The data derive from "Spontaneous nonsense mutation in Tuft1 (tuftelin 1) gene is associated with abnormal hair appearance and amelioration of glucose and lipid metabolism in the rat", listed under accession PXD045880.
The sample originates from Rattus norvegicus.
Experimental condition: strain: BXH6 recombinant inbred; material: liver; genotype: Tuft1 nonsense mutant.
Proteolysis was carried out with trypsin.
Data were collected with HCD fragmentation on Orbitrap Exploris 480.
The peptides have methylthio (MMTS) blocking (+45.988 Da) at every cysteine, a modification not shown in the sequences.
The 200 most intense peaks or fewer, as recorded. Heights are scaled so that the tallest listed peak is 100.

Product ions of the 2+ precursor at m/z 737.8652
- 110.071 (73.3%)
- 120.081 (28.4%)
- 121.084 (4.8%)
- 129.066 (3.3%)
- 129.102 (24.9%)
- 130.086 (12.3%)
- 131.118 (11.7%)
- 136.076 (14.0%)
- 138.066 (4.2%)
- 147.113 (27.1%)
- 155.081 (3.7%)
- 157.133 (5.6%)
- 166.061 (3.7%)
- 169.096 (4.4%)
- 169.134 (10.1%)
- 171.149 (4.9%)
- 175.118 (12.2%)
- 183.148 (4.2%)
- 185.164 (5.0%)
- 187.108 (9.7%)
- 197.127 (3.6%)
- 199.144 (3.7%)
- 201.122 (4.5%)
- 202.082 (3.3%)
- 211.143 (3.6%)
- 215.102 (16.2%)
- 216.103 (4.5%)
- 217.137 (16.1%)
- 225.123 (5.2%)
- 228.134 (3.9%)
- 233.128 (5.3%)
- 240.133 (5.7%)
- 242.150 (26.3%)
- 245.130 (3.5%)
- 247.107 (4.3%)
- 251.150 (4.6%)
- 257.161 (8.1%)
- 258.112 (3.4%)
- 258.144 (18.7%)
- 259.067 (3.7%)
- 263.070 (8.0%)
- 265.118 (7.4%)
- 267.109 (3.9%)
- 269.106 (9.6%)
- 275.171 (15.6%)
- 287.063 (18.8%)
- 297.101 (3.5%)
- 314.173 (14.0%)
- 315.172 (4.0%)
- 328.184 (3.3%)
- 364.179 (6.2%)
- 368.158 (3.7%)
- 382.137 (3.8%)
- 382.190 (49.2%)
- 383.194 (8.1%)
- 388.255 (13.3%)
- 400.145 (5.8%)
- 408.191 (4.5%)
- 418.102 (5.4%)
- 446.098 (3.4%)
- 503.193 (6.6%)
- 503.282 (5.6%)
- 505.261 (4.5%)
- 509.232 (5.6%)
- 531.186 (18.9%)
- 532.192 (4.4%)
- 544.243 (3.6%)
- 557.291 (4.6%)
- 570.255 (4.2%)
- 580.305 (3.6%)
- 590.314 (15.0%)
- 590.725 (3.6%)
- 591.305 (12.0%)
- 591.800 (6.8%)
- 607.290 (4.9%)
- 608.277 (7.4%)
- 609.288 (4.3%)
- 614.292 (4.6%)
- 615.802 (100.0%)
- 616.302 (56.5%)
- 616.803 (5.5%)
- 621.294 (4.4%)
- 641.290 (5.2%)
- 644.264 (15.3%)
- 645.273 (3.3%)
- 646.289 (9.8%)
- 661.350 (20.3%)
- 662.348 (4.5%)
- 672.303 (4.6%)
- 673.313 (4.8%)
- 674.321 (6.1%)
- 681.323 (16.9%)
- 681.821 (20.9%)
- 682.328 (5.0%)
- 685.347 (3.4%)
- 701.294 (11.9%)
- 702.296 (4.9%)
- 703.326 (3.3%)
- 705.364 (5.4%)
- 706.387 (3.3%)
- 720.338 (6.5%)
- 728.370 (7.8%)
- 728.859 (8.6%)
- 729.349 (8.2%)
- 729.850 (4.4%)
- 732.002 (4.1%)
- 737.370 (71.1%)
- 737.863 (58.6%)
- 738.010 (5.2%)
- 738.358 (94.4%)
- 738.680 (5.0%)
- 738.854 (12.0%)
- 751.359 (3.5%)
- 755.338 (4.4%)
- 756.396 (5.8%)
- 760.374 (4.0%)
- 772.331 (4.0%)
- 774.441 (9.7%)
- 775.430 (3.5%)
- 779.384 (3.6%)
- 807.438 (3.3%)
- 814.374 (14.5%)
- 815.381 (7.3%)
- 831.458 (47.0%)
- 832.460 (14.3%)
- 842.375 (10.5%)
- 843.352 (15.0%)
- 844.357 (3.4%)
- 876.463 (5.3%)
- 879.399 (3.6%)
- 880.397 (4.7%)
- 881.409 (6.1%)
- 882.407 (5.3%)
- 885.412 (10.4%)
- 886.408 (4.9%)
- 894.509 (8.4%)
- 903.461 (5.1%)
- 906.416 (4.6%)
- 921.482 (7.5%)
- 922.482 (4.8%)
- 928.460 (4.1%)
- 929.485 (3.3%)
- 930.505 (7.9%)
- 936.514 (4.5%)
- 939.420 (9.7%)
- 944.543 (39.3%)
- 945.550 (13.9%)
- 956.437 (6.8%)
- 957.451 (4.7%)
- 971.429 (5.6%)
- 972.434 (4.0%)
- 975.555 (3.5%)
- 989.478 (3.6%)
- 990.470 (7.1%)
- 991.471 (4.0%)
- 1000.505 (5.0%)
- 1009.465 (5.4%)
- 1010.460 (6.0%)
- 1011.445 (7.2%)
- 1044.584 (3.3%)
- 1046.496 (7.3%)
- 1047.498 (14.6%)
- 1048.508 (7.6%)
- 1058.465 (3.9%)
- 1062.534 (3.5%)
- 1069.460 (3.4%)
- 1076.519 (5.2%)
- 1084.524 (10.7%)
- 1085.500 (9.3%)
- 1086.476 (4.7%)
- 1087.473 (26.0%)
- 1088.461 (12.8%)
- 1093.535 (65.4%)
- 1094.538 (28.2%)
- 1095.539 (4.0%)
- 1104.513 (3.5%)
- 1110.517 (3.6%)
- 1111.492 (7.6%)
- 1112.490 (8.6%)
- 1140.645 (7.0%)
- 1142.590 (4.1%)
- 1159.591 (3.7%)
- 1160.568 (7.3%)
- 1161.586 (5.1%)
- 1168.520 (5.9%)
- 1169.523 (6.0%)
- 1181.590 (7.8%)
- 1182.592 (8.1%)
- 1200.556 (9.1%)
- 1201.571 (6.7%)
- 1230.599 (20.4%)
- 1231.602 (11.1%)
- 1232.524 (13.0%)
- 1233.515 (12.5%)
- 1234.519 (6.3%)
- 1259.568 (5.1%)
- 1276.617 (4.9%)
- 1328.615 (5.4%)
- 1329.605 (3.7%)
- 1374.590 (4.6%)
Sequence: IMHCLGLASDIQK (prob. 99%)
Modifications: only the fixed ones | Chemical formula: C62H107N17O18S3 | Theoretical neutral mass: 1473.7142 Da | Matched intensity: 57% | Bonds covered: 12 of 12 | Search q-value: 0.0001
What each peak is:
110.071: immonium H
129.102: y1-H2O
130.086: y1-NH3
147.113: y1
217.137: a2
242.150: internal IQ
245.130: b2
257.161: y2-H2O
258.144: y2-NH3
259.067: internal HC-CO
269.106: internal MH
275.171: y2
287.063: internal HC
364.179: b3-H2O
382.190: b3
383.194: b3 isotope
388.255: y3
400.145: internal HCL
418.102: internal MHC
503.193: a4
503.282: y4
531.186: b4
532.192: b4 isotope
544.243: b10++
590.314: y5
607.290: y11-NH3++
615.802: y11++
616.302: y11++ isotope
616.803: y11++ 2nd isotope
644.264: b5
661.350: y6
662.348: y6 isotope
681.323: y12++
681.821: y12++ isotope
682.328: y12++ 2nd isotope
701.294: b6
702.296: b6 isotope
728.859: parent-H2O++
729.349: parent-NH3++
729.850: parent-NH3++ isotope
737.863: parent++
738.358: parent++ isotope
738.854: parent++ 2nd isotope
774.441: y7
814.374: b7
815.381: b7 isotope
831.458: y8
832.460: y8 isotope
885.412: b8
886.408: b8 isotope
944.543: y9
945.550: y9 isotope
1069.460: b10-H2O
1076.519: y10-NH3
1087.473: b10
1093.535: y10
1094.538: y10 isotope
1095.539: y10 2nd isotope
1200.556: b11
1230.599: y11
1231.602: y11 isotope
1328.615: b12